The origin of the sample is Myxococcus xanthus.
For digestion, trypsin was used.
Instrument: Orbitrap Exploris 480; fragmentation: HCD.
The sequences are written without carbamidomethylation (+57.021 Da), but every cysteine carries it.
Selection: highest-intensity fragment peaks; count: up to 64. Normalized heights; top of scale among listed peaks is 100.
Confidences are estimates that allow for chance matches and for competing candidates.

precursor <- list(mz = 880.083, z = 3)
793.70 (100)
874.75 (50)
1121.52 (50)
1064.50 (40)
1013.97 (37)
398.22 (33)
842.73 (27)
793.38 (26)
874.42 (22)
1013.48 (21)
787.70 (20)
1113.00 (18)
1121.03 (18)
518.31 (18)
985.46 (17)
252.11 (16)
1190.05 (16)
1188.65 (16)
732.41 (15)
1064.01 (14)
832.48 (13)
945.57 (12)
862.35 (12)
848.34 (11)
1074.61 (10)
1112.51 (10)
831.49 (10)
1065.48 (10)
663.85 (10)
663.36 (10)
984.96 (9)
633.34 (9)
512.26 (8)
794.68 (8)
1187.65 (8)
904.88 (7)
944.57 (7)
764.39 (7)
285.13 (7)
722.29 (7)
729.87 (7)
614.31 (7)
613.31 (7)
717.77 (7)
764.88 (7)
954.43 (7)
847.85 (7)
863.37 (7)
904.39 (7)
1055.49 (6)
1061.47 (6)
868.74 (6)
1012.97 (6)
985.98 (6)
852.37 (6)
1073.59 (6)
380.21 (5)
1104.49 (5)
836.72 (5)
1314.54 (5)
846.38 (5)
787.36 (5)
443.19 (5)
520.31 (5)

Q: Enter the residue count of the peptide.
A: Number of residues: 23.

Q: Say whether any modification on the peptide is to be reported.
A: Yes (deamidation on N14).

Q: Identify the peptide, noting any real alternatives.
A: IFHNTGPDNDSDHN[Deamidated]ELVVDVLMR
Confidence: highly likely

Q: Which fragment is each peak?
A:
518.31  y4+
633.34  y5+
732.41  y6+
831.49  y7+
944.57  y8+
1073.59  y9+
1188.65  y10+
663.36  y11++
764.39  y13++
984.96  y17++
1013.48  y18++
1064.01  y19++
1121.03  y20++
398.22  b3+
512.26  b4+
613.31  b5+
847.85  b15++
904.39  b16++
1055.49  y19-NH3++
1112.51  y20-NH3++
380.21  b3-H2O+
874.42  precursor-NH3+++
663.85  y11++ 13C
985.46  y17++ 13C
1013.97  y18++ 13C
1113.00  y20-NH3++ 13C

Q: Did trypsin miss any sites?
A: No site was missed.